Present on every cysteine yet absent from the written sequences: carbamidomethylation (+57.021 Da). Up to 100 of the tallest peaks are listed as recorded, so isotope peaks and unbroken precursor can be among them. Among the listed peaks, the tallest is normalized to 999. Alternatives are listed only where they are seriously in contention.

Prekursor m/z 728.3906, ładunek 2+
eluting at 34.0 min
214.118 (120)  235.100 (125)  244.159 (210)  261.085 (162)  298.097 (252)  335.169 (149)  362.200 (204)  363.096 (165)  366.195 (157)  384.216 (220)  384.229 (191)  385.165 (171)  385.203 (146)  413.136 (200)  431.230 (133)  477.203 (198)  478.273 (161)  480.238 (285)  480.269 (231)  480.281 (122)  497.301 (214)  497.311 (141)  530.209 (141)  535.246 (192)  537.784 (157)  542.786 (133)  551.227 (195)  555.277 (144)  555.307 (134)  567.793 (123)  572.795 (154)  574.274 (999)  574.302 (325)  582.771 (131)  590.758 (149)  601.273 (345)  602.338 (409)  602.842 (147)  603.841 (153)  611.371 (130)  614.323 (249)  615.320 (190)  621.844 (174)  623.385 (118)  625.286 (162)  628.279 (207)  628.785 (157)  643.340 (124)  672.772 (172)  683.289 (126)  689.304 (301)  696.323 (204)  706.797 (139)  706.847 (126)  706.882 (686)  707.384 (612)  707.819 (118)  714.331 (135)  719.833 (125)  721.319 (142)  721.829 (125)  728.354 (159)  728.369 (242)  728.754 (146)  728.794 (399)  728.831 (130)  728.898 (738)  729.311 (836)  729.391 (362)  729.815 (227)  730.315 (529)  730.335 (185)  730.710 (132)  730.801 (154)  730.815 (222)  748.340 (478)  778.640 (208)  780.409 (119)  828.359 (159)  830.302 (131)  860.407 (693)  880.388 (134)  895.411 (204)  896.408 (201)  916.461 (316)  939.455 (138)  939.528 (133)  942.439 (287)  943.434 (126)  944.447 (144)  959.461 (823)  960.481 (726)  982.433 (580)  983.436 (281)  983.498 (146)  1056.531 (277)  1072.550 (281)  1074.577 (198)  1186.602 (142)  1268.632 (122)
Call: GIVNIVK[Carbamyl]DPDASGK (prob. 90%)
Mods: carbamylation on K7
Formula: C62H106N18O22
Monoisotopic mass: 1454.7729 Da
Precursor error: -4.3 ppm
Bonds covered: 8 of 13
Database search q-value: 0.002
Precursor neutral mass: 1454.767 Da
Assignments:
362.200 y4
384.229 b4
480.238 y9^2
480.281 b5-NH3
497.311 b5
574.274 y6
574.302 b11-H2O^2
643.340 y12^2
689.304 y7
860.407 y8
942.439 y9-NH3
959.461 y9
1072.550 y10
1186.602 y11
1268.632 y12-NH3

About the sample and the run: Recorded for this sample: organism: Macaca fascicularis; material: sperm. The protease here was trypsin. Recorded on timsTOF Pro.